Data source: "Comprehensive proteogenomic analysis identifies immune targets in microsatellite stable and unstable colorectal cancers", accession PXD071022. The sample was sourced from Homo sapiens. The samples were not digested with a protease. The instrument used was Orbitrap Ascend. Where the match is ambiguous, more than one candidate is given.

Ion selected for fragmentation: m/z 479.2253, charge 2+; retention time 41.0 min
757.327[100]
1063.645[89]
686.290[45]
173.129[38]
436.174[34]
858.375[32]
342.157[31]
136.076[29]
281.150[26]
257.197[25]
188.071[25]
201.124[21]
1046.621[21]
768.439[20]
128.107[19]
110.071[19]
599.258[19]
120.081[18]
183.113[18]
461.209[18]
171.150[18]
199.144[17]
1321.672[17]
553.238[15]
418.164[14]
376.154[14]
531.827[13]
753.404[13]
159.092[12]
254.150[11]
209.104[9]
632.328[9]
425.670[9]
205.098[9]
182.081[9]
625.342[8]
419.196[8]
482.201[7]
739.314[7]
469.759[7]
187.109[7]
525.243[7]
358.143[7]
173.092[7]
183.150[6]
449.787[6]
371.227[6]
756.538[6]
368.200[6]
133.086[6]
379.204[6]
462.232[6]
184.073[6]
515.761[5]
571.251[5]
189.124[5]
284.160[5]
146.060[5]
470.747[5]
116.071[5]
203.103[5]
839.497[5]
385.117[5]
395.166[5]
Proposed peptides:
#1 VTASGAEHW (prob. 0.99)
Calculated mass: 956.4352 Da
Precursor mass error: +0.9 ppm
Explained intensity: 36%
Bond coverage: 6 of 8
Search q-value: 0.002
Organism: Homo sapiens
Measured neutral mass: 956.436 Da
Residues whose order the peaks leave open: G5-E7
What each peak is:
- y7, 757.327
- y6, 686.290
- a2, 173.129
- y8, 858.375
- y2, 342.157
- b2, 201.124
- imm(H), 110.071
- y5, 599.258
- b2-H2O, 183.113
- imm(W), 159.092
- b3-H2O, 254.150
- y1, 205.098
- y7-H2O, 739.314
- int. GAEH, 395.166